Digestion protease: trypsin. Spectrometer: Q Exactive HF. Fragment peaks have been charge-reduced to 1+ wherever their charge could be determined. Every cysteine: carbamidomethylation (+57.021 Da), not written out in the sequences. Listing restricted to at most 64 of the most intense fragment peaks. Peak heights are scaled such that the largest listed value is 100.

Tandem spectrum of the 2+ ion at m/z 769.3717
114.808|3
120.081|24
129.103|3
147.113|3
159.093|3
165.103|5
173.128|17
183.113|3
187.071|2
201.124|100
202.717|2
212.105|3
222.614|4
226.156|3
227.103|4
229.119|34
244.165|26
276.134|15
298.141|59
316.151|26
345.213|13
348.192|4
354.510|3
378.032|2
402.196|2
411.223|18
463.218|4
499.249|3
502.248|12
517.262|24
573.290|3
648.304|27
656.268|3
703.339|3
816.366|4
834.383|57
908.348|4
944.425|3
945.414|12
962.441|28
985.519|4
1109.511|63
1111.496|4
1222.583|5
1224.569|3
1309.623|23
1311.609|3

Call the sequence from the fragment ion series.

From precursor m/z 769.3717 and charge 2+, the neutral mass comes to 1536.729 Da.

From the C-terminus, the y series, with water plus one proton (19.018) as its origin:
y1 147.113: +128.095 = K
y2 244.165: +97.052 = P
y3 345.213: +101.048 = T
y5 517.262: +172.049 = a gap, perhaps D + G
y6 648.304: +131.042 = M
y7 834.383: +186.079 = W
y8 962.441: +128.058 = Q
y9 1109.511: +147.070 = F
y10 1222.583: +113.072 = L/I
y11 1309.623: +87.040 = S
From the end of the y ladder to the whole peptide (MH+): 228.11 = a gap, perhaps D + L/I, or E + V, or M + P

The b series goes from the N-terminus, and its starting value is a proton (1.007):
b2 229.119: +228.112 = a gap, perhaps D + L/I, or E + V, or M + P
b3 316.151: +87.032 = S

Partial sequence: (228.112 Da)SLFQWM(172.049 Da)TPK. Mass does not tell L from I, so L stands for either.

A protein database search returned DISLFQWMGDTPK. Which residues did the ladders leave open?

228.112 = DI (calculated 228.111)
172.049 = GD (calculated 172.048)
The whole peptide comes to 1536.728 Da, against 1536.729 measured.

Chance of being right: 99%
Labelled peaks: 147.113 is y1 | 244.165 is y2 | 345.213 is y3 | 517.262 is y5 | 648.304 is y6 | 834.383 is y7 | 962.441 is y8 | 1109.511 is y9 | 1222.583 is y10 | 1309.623 is y11 | 229.119 is b2 | 316.151 is b3 | 129.103 is y1-H2O | 226.156 is y2-H2O | 499.249 is y5-H2O | 816.366 is y7-H2O | 944.425 is y8-H2O | 945.414 is y8-NH3 | 703.339 is y12-NH3(2+) | 298.141 is b3-H2O | 411.223 is b4-H2O | 201.124 is a2 | 276.134 is int. FQ | 348.192 is int. SLF | 120.081 is imm. F | 159.093 is imm. W